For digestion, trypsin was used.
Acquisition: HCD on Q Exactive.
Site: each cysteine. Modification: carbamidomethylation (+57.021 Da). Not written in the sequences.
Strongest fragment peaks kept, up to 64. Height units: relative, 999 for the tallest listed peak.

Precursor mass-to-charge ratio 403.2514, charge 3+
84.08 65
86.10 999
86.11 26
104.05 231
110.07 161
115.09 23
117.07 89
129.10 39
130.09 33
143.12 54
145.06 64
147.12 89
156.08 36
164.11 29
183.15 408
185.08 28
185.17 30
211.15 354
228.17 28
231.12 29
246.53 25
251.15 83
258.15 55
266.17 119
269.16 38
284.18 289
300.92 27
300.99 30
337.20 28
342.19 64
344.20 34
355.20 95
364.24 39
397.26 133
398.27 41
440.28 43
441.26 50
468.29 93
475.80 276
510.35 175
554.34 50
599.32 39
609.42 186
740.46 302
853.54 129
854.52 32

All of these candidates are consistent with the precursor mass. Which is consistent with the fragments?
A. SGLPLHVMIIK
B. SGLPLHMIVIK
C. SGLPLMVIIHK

Candidate C.

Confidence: 99%
Marked peaks: immonium K-NH3 = 84.08; immonium L/I = 86.10; immonium M = 104.05; immonium H = 110.07; a2+ = 117.07; y1-H2O+ = 129.10; y1-NH3+ = 130.09; b2+ = 145.06; y1+ = 147.12; int. LP-CO = 183.15; int. LP = 211.15; int. MV = 231.12; int. IH = 251.15; b3+ = 258.15; y2-H2O+ = 266.17; y2+ = 284.18; int. PLM = 342.19; b4+ = 355.20; y3+ = 397.26; b5+ = 468.29; y8++ = 475.80; y4+ = 510.35; int. PLMVI = 554.34; y5+ = 609.42; y6+ = 740.46; y7+ = 853.54